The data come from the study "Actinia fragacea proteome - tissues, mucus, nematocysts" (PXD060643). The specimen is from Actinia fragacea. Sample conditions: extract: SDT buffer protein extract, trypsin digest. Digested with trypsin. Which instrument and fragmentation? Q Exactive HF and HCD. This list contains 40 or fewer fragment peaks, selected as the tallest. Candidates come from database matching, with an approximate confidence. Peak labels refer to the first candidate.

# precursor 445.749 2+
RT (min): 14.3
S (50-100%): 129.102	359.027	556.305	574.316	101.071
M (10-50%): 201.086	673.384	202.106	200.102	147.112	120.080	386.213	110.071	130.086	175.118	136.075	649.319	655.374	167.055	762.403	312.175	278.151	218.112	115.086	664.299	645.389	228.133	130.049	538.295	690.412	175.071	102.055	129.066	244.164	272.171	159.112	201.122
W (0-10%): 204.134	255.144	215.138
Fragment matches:
immonium Q	101.07
y2-H2O	200.10
y2-NH3	201.09
y2	218.11
b3-H2O	255.14
b6-H2O	556.31
b6	574.32
a7	645.39
b7-H2O	655.37
b7	673.38
y8	762.40
Call: KGSITSVQA
Match confidence: likely, 80%
Also possible: none of these, unlikely, 20%
Precursor neutral mass: 889.483 Da